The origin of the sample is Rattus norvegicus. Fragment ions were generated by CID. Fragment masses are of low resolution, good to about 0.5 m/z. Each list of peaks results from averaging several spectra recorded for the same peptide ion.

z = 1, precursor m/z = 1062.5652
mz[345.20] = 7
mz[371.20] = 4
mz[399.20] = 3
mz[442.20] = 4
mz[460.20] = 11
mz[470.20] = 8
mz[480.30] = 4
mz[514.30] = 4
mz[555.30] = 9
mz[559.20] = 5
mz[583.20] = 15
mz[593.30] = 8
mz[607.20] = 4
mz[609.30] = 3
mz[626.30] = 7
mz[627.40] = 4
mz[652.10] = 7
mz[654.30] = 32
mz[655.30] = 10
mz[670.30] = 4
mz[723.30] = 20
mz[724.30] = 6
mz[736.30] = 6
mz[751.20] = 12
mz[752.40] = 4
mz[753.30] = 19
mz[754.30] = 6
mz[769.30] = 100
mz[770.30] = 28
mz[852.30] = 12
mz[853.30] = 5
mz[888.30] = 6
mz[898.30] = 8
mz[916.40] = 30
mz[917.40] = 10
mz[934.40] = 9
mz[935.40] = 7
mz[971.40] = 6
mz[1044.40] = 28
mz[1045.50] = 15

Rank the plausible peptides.
PLVC(+57.02)LADFK (0.99)

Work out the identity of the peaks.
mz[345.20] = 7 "none"
mz[371.20] = 4 "none"
mz[399.20] = 3 "none"
mz[442.20] = 4 "none"
mz[460.20] = 11 "none"
mz[470.20] = 8 "b4"
mz[480.30] = 4 "none"
mz[514.30] = 4 "none"
mz[555.30] = 9 "a5"
mz[559.20] = 5 "none"
mz[583.20] = 15 "b5"
mz[593.30] = 8 "y5"
mz[607.20] = 4 "none"
mz[609.30] = 3 "none"
mz[626.30] = 7 "none"
mz[627.40] = 4 "none"
mz[652.10] = 7 "none"
mz[654.30] = 32 "b6"
mz[655.30] = 10 "b6 isotope"
mz[670.30] = 4 "none"
mz[723.30] = 20 "none"
mz[724.30] = 6 "none"
mz[736.30] = 6 "none"
mz[751.20] = 12 "b7-H2O"
mz[752.40] = 4 "none"
mz[753.30] = 19 "y6"
mz[754.30] = 6 "y6 isotope"
mz[769.30] = 100 "b7"
mz[770.30] = 28 "b7 isotope"
mz[852.30] = 12 "y7"
mz[853.30] = 5 "y7 isotope"
mz[888.30] = 6 "none"
mz[898.30] = 8 "none"
mz[916.40] = 30 "b8"
mz[917.40] = 10 "b8 isotope"
mz[934.40] = 9 "none"
mz[935.40] = 7 "none"
mz[971.40] = 6 "none"
mz[1044.40] = 28 "p-H2O"
mz[1045.50] = 15 "none"

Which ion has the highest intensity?
m/z 769.30 corresponds to b7, i.e. the first 7 residues (PLVCLAD), charge 1+.

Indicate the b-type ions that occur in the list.
b4, b5, b6, b7 and b8.

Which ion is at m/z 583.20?
Assignment for m/z 583.20: b5, i.e. the first 5 residues (PLVCL), charge 1+.

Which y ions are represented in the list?
y5, y6 and y7.